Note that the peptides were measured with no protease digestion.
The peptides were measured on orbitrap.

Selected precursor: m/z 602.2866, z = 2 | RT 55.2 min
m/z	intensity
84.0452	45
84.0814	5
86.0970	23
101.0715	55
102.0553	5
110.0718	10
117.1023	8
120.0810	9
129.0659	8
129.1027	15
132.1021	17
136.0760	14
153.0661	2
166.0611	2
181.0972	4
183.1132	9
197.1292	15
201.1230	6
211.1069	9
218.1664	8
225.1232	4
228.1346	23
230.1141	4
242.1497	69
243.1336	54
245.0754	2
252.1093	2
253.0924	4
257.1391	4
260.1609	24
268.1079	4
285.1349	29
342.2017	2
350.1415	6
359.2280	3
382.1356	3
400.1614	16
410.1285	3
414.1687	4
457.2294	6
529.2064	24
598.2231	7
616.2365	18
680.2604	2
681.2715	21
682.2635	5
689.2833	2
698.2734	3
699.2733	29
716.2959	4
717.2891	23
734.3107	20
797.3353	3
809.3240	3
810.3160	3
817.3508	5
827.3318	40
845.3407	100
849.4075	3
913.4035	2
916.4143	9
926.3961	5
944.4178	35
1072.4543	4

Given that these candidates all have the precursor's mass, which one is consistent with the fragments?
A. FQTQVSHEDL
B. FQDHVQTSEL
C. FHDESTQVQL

Option C. The counts of b and y ions that match are 2 for A, 2 for B and 11 for C.

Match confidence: very high
Fragment assignments: 845.34 = b7; 242.15 = y2-H2O; 101.07 = Imm-Q; 243.13 = y2-NH3; 84.05 = Imm-E-H2O; 827.33 = b7-H2O; 944.42 = b8; 285.13 = b2; 699.27 = b6-H2O; 529.21 = b4; 260.16 = y2; 228.13 = internal-QV; 86.10 = Imm-L/I; 717.29 = b6; 616.24 = b5; 132.10 = y1; 400.16 = b3; 110.07 = Imm-H; 916.41 = a8; 120.08 = Imm-F; 598.22 = b5-H2O; 350.14 = b6-H2O++; 817.35 = a7; 926.40 = b8-H2O; 102.06 = Imm-E; 253.09 = internal-HD; 414.17 = b7-H2O++; 230.11 = internal-TQ; 257.14 = a2; 1072.45 = b9; 382.14 = internal-HDE; 359.23 = y3; 342.20 = y3-NH3; 245.08 = internal-DE